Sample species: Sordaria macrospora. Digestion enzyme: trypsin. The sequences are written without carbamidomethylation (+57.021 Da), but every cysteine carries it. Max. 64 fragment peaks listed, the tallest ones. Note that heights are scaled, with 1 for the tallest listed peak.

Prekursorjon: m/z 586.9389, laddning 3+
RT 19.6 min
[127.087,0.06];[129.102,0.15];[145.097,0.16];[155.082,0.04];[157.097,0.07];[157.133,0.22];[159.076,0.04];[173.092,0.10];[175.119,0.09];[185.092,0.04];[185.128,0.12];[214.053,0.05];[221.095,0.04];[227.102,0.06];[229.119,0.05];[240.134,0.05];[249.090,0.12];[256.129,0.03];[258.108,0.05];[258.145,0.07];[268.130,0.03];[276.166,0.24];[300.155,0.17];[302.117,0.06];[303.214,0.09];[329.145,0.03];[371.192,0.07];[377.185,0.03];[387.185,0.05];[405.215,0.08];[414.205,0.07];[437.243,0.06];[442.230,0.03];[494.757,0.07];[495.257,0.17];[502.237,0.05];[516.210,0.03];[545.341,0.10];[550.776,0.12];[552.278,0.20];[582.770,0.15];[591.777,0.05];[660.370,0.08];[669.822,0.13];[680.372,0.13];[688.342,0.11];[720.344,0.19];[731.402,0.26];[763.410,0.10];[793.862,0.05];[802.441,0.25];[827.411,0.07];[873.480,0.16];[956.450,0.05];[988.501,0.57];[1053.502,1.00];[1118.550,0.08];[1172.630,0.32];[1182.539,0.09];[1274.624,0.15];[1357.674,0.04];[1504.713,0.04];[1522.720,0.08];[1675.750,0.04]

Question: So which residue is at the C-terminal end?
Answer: Arginine [R].

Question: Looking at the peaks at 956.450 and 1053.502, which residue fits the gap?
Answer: A residue mass of 97.053, that of proline (P), matches the observed gap of 97.052.

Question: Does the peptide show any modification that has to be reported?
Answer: Reportable modification: yes; oxidation on M3 and oxidation on M10.

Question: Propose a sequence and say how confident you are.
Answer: ATM(ox)TGVEPEM(ox)KFETR - 99%

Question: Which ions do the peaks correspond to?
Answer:
ion	m/z
y1 +R	175.119
y2 +T	276.166
y4 +FE	552.278
y5 +K	680.372
y6 +M(ox)	827.411
y6++	414.205
y7 +E	956.450
y8 +P	1053.502
y9 +E	1182.539
y9++	591.777
y11++ +GV	669.822
y12++ +T	720.344
y13++ +M(ox)	793.862
b2 +AT	173.092
y4-NH3++	268.130
y6-CH4SO	763.410
y9-CH4SO	1118.550
y9-H2O++	582.770
y12-CH4SO++	688.342
y13-CH4SO	1522.720
b2-H2O	155.082
b3-CH4SO	256.129
b3-H2O	302.117
a2	145.097
internal TGV-H2O	240.134
internal TGV	258.145
internal TGVE	387.185
internal KFE	405.215
Likely co-fragmented peptide: ALDAAADIEKR (2+, m/z 586.82): b2 185.128, b3 300.155, y2 303.214, b4 371.192, b5 442.230, y4 545.341, y5 660.370, y6 731.402, y7 802.441, y8 873.480, y9 988.501